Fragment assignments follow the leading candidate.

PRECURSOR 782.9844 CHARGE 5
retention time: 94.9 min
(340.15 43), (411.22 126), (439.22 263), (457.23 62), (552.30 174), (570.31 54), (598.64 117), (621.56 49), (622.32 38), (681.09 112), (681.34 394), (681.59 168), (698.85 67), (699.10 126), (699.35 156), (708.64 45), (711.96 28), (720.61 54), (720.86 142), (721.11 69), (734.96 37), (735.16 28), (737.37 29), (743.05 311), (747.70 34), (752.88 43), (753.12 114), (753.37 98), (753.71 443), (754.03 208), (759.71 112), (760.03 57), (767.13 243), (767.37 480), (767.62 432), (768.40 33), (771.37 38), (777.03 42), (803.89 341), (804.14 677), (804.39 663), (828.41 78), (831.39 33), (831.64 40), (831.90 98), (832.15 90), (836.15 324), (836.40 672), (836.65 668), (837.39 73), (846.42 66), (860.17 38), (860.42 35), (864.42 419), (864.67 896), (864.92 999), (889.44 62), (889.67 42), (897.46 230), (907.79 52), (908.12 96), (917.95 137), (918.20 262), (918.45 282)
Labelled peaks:
- 897.46: y_17 2+
- 598.64: y_17 3+
- 622.32: y_18 3+ +A
- 457.23: b_4
- 570.31: b_5 +L
- 699.35: b_6 +E
- 846.42: b_7 +F
- 340.15: b_3-H2O
- 439.22: b_4-H2O
- 552.30: b_5-H2O
- 681.34: b_6-H2O
- 828.41: b_7-H2O
Peptide: EIDVLEFGESAPAASKEN[Deamidated]SAAPSPGRPQSASPAKEEQK
Certainty: 45%
Could also be: another sequence or form (55%)
Observed mass: 3909.886 Da

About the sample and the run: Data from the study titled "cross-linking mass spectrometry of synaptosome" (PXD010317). Source organism: Mus musculus. Digestion: trypsin. How were the spectra acquired? On LTQ Orbitrap Elite, using CID.